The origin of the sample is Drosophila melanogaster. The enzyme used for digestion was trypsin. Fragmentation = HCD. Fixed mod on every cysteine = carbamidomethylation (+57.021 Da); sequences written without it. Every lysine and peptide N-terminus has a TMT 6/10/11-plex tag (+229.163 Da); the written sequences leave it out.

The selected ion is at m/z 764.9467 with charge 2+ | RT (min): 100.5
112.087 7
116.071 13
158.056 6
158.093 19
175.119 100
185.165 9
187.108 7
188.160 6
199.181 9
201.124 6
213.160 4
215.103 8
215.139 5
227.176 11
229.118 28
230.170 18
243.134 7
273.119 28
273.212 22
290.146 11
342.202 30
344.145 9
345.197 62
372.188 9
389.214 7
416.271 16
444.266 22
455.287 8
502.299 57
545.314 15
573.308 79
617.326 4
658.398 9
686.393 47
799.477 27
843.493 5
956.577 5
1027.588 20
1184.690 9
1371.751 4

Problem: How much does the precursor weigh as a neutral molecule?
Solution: That works out to 1527.879 Da: (m/z − 1.00728) × 2.

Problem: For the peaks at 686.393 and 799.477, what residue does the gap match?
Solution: It works out to 113.084, which fits leucine or isoleucine (L/I) (residue mass 113.084).

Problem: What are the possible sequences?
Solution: {"DVEILLDIVDR": 0.90}

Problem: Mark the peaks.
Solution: 112.087 R-NH3 immonium, 158.093 y1-NH3, 175.119 y1, 185.165 int IV-CO, 187.108 int VD-CO, 199.181 int IL-CO, 201.124 int VE-CO, 213.160 int IV, 215.103 int VD, 215.139 int EI-CO, 227.176 int IL, 229.118 int VE, 230.170 tag ion, 243.134 int EI, 273.119 y2-NH3, 290.146 y2, 342.202 int VEI, 345.197 b1, 372.188 y3-NH3, 389.214 y3, 416.271 a2, 444.266 b2, 455.287 int VEIL, 502.299 y4, 545.314 a3, 573.308 b3, 617.326 y5, 658.398 a4, 686.393 b4, 799.477 b5, 843.493 y7, 956.577 y8, 1027.588 b7, 1184.690 y10